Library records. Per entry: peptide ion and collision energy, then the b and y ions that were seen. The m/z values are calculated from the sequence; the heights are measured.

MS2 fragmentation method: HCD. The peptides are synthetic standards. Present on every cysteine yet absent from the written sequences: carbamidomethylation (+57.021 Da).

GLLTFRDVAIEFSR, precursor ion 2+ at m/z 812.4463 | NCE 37
171.113, 300 = b2
175.119, 1000 = y1
262.151, 170 = y2
284.197, 260 = b3
409.219, 640 = y3
538.262, 160 = y4
670.852, 130 = y11^2
722.383, 380 = y6
727.394, 150 = y12^2
803.441, 610 = b7
821.452, 520 = y7
936.479, 560 = y8
973.547, 400 = b9
1086.631, 210 = b10
1215.673, 430 = b11

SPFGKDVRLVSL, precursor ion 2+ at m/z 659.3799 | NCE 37
132.102, 70 = y1
185.092, 460 = b2
219.134, 140 = y2
332.160, 110 = b3
389.182, 70 = b4
444.240, 90 = b8^2
465.293, 30 = y8^2
493.803, 50 = y9^2
500.782, 60 = b9^2
517.277, 30 = b5
550.317, 120 = b10^2
567.338, 150 = y10^2
587.388, 100 = y5
593.833, 40 = b11^2
615.864, 270 = y11^2
632.304, 80 = b6
686.456, 910 = y6
731.372, 20 = b7
801.483, 460 = y7
929.578, 170 = y8
986.599, 1000 = y9
1000.557, 20 = b9
1099.626, 30 = b10
1133.668, 650 = y10
1230.720, 20 = y11

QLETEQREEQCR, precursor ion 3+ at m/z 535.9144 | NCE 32
175.119, 32 = y1
242.150, 32 = b2
335.150, 32 = y2
439.201, 111 = y6^2
463.208, 79 = y3
503.230, 492 = y7^2
567.751, 333 = y8^2
592.251, 48 = y4
618.275, 825 = y9^2
682.797, 1000 = y10^2
721.293, 48 = y5
739.339, 159 = y11^2

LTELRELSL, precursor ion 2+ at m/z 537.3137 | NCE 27
132.102, 180 = y1
215.139, 300 = b2
219.134, 350 = y2
344.182, 30 = b3
371.708, 30 = b6^2
428.250, 20 = b7^2
471.766, 50 = b8^2
480.772, 40 = y8^2
613.367, 40 = b5
617.362, 120 = y5
730.446, 270 = y6
742.409, 150 = b6
855.493, 420 = b7
859.488, 1000 = y7
942.525, 290 = b8
960.536, 540 = y8

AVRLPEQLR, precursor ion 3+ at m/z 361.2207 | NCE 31
164.111, 100 = b3^2
171.113, 80 = b2
175.119, 590 = y1
220.653, 40 = b4^2
269.179, 140 = b5^2
288.203, 410 = y2
321.682, 80 = y5^2
327.214, 1000 = b3
416.262, 800 = y3
440.298, 880 = b4
456.275, 910 = y7^2
505.809, 700 = y8^2
545.304, 390 = y4
642.357, 370 = y5
666.393, 140 = b6
755.441, 130 = y6
794.452, 10 = b7

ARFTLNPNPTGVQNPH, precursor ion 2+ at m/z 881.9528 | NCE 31
156.077, 450 = y1
253.130, 1000 = y2
367.172, 90 = y3
476.262, 20 = b4
495.231, 70 = y4
585.307, 30 = b11^2
589.346, 60 = b5
594.299, 20 = y5
634.841, 30 = b12^2
651.321, 60 = y6
703.389, 320 = b6
752.369, 20 = y7
755.892, 50 = b14^2
800.441, 20 = b7
804.418, 20 = b15^2
849.421, 160 = y8
914.484, 320 = b8
963.464, 20 = y9
1060.517, 120 = y10
1112.585, 60 = b10
1169.606, 60 = b11
1174.560, 20 = y11
1268.675, 150 = b12
1396.733, 160 = b13
1510.776, 450 = b14

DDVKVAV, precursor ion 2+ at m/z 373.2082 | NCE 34
118.086, 1000 = y1
189.123, 390 = y2
231.061, 520 = b2
258.181, 10 = y5^2
288.192, 110 = y3
330.130, 170 = b3
416.287, 680 = y4
458.225, 90 = b4
515.355, 270 = y5
557.293, 280 = b5
628.330, 130 = b6
630.382, 20 = y6

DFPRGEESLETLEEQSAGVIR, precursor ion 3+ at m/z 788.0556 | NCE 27
175.119, 286 = y1
263.103, 48 = b2
288.203, 381 = y2
387.271, 143 = y3
444.293, 524 = y4
515.330, 381 = y5
516.257, 143 = b4
580.765, 143 = b10^2
602.362, 762 = y6
631.288, 333 = b11^2
687.830, 48 = b12^2
730.421, 571 = y7
752.352, 143 = b13^2
831.363, 143 = b7
859.463, 810 = y8
918.395, 238 = b8
988.506, 1000 = y9
1031.479, 333 = b9
1101.590, 143 = y10
1160.522, 381 = b10
1202.638, 190 = y11
1261.570, 238 = b11
1331.680, 95 = y12
1374.654, 190 = b12

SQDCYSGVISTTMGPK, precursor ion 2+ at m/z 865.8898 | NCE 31
147.113, 20 = y1
216.098, 420 = b2
244.166, 100 = y2
301.187, 290 = y3
331.125, 320 = b3
432.228, 190 = y4
491.155, 110 = b4
533.275, 170 = y5
634.323, 160 = y6
654.219, 40 = b5
721.355, 580 = y7
741.251, 20 = b6
798.272, 10 = b7
834.439, 700 = y8
897.341, 30 = b8
933.507, 170 = y9
990.529, 610 = y10
1077.561, 1000 = y11
1240.624, 440 = y12
1400.655, 170 = y13
1515.682, 310 = y14

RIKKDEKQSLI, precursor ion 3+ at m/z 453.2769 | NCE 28
132.102, 300 = y1
245.186, 50 = y2
263.695, 120 = b4^2
270.192, 20 = b2
321.208, 90 = b5^2
385.730, 40 = b6^2
398.287, 70 = b3
449.777, 70 = b7^2
480.772, 20 = y8^2
513.806, 210 = b8^2
526.382, 10 = b4
557.322, 400 = b9^2
588.372, 10 = y5
613.864, 1000 = b10^2
641.409, 30 = b5
717.414, 30 = y6
770.452, 10 = b6
832.441, 30 = y7

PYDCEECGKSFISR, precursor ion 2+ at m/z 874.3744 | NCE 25
175.119, 200 = y1
261.123, 160 = b2
262.151, 260 = y2
375.235, 140 = y3
376.150, 320 = b3
522.303, 90 = y4
536.181, 80 = b4
609.336, 300 = y5
665.224, 100 = b5
686.803, 610 = y11^2
744.316, 1000 = y12^2
794.266, 200 = b6
794.452, 230 = y7
825.848, 690 = y13^2
954.297, 100 = b7
954.483, 370 = y8
1083.525, 410 = y9
1139.413, 180 = b9
1212.568, 130 = y10
1372.598, 150 = y11
1486.598, 180 = b12
1487.625, 290 = y12

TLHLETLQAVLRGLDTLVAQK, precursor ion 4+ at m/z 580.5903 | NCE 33
147.113, 260 = y1
215.139, 130 = b2
275.171, 130 = y2
346.208, 450 = y3
352.198, 200 = b3
404.732, 110 = b7^2
438.270, 280 = y12^3
445.277, 260 = y4
465.282, 200 = b4
558.361, 110 = y5
594.325, 270 = b5
607.367, 280 = y11^2
656.901, 620 = y12^2
692.420, 1000 = y13^2
695.372, 610 = b6
716.917, 70 = b13^2
756.449, 720 = y14^2
808.456, 120 = b7
812.991, 70 = y15^2
830.973, 130 = b15^2

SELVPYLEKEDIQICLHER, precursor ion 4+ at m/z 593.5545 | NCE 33
175.119, 210 = y1
217.082, 1000 = b2
221.114, 20 = y3^2
304.162, 100 = y2
330.166, 400 = b3
357.671, 70 = y5^2
414.213, 110 = y6^2
429.234, 30 = b4
438.215, 70 = y10^3
441.220, 230 = y3
478.243, 60 = y7^2
534.785, 60 = y8^2
554.305, 210 = y4
561.623, 20 = y13^3
592.298, 60 = y9^2
615.977, 30 = y14^3
648.328, 760 = y15^3
656.819, 30 = y10^2
681.351, 70 = y16^3
714.335, 570 = y5
720.867, 210 = y11^2
785.388, 190 = y12^2
802.435, 20 = b7
827.419, 360 = y6
829.438, 30 = b14^2
841.930, 370 = y13^2
923.462, 240 = y14^2
955.478, 220 = y7
971.988, 310 = y15^2
1068.562, 30 = y8
1183.589, 70 = y9
1312.631, 110 = y10